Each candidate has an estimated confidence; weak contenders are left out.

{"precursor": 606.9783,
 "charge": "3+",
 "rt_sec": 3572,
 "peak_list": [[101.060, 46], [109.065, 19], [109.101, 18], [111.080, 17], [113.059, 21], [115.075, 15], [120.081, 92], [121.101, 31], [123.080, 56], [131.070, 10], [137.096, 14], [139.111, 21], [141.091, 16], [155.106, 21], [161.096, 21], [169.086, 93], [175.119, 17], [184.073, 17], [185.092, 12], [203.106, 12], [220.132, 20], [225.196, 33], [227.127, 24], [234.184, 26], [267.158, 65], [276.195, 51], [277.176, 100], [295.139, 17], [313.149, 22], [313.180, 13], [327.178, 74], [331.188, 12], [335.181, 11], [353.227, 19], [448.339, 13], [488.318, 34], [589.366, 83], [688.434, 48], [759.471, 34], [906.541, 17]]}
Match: [Gln->pyro-Glu]-QEPSQGTTTFAVTSILR [90%]
Modified residues: cyclisation to pyroglutamate on the N-terminus | Chemical formula: C79H127N21O28 | Bond coverage: 6 of 16 | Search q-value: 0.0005 | Source protein: Immunoglobulin heavy constant alpha 1 (IGHA1, P01876) | Location: 283-299 | Observed mass: 1817.913 Da | Order not fixed by the main ion series: Q1-T9, S14-L16
Assigned peaks:
Imm-F	120.08
y1	175.12
int(PSQ-H2O)	295.14
int(PSQ)	313.15
y4	488.32
y5	589.37
y6	688.43
y7	759.47
y8	906.54

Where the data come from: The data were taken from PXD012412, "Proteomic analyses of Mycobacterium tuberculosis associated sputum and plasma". The study covers Mycobacterium tuberculosis and Homo sapiens. Recorded for this sample: material: blood plasma; extract: FASP tryptic digest. Protease for the digest: trypsin. Instrument: Q Exactive (fragmentation by HCD).